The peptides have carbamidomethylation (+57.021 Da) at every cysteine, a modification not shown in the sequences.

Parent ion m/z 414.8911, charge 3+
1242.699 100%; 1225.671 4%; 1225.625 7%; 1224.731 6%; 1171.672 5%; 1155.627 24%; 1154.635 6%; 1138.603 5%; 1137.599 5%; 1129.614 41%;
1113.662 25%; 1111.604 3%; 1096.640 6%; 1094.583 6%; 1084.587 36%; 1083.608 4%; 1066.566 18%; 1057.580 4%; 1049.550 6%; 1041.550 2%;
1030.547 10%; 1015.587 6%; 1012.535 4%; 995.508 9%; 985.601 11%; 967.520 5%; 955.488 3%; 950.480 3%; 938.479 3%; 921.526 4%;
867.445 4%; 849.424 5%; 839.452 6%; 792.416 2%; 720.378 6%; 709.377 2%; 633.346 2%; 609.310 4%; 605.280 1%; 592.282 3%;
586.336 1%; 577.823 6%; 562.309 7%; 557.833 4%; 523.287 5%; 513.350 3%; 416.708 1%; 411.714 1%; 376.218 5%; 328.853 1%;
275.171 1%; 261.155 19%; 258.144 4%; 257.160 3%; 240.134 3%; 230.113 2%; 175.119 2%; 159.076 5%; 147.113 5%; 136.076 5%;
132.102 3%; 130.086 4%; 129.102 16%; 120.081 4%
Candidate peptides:
1. SAYRNKFTQK: confident
PTMs: none; Calculated monoisotopic mass: 1241.6517 Da; Precursor error: -0.2 ppm; Explained intensity: 30%; Backbone bonds with an ion: 8 of 9; Protein: Carbohydrate sulfotransferase 11 (CHST11, Q9NPF2); Species: Homo sapiens; Neutral mass: 1241.651 Da; Order taken from the database: R4-N5
Identified fragments:
* 147.113 = y1+
* 275.171 = y2+
* 376.218 = y3+
* 523.287 = y4+
* 921.526 = y7+
* 1084.587 = y8+
* 1155.627 = y9+
* 159.076 = b2+
* 592.282 = b5+
* 720.378 = b6+
* 867.445 = b7+
* 129.102 = y1-H2O+
* 130.086 = y1-NH3+
* 257.160 = y2-H2O+
* 258.144 = y2-NH3+
* 1138.603 = y9-NH3+
* 950.480 = b8-H2O+
* 839.452 = a7+
* 562.309 = internal YRNK
* 120.081 = imm(F)
* 136.076 = imm(Y)

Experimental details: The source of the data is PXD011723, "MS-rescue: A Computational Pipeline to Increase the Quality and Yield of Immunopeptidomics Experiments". Source organism: Homo sapiens. Detergent lysis, W6/32 anti-HLA class I immunoprecipitation, acid elution, reversed-phase prefractionation pooled into two fractions (odd/even), nano-UPLC-MS/MS on Orbitrap Fusion Lumos, unspecific cleavage, label-free. The sample: strain: Jurkat; material: cells; health: T-cell acute lymphoblastic leukemia; treatment: lysis with sodium deoxycholate; dose: 0.25% (w/v); extract: HLA class I immunoprecipitation (W6/32); fraction: pooled odd fractions. Protease digestion: not performed. The mass spectrometer was Orbitrap Fusion Lumos.